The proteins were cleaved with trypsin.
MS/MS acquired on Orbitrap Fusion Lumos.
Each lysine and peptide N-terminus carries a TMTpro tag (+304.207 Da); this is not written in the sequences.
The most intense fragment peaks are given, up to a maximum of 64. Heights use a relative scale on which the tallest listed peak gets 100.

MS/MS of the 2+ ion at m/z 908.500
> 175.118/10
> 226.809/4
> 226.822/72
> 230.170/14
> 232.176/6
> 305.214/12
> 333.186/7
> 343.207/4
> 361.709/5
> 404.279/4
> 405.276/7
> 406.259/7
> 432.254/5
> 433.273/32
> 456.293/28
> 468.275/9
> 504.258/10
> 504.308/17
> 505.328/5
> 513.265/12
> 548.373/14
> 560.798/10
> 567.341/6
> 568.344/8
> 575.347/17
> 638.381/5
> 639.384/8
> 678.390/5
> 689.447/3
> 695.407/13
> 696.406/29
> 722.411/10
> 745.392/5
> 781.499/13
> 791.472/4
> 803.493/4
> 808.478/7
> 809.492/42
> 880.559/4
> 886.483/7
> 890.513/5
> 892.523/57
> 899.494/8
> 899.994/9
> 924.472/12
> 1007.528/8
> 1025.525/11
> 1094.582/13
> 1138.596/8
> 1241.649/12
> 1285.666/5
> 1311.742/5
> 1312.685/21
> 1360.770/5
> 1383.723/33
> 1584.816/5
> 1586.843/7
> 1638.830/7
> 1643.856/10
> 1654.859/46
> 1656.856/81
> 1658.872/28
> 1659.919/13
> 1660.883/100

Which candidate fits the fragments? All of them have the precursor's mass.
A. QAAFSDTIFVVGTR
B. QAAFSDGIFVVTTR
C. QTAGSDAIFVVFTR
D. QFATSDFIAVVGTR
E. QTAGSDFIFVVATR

Answer: A (QAAFSDTIFVVGTR). Count of matched b and y ions: 18 for A, 11 for B, 3 for C, 6 for D and 3 for E.

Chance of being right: 0.99
Fragment assignments:
175.12: y1
333.19: y3
432.25: y4
678.39: y6
791.47: y7
892.52: y8
1094.58: y10
1241.65: y11
1312.69: y12
1383.72: y13
433.27: b1
504.31: b2
575.35: b3
722.41: b4
924.47: b6
1025.53: b7
1138.60: b8
1285.67: b9
405.28: a1
899.49: parent-H2O^2+
899.99: parent-NH3^2+
305.21: cleaved tag